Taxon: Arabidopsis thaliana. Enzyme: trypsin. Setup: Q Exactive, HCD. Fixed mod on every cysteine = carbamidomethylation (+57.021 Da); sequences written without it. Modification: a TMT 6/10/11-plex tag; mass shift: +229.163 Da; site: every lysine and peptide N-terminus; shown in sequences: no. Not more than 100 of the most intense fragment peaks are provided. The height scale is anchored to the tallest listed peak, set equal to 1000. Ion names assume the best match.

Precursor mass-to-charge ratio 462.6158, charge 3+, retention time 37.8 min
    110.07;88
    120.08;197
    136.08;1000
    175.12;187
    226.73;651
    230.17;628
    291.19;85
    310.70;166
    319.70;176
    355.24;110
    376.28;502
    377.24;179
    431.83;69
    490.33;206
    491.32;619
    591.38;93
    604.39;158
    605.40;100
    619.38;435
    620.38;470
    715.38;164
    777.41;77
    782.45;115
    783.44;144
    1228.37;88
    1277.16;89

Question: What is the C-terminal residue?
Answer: It is lysine (K).

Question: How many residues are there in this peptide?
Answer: It has 7 residues.

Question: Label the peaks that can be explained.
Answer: immonium Y = 136.08; whole tag = 230.17; y2 = 491.32; y1 = 376.28; b3 = 619.38; b2 = 490.33; immonium F = 120.08; b1 = 377.24; y3 = 604.39; b4 = 782.45; y3 iso1 = 605.40; a3 = 591.38

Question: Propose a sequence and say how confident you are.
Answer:
  FLEYLDK	0.99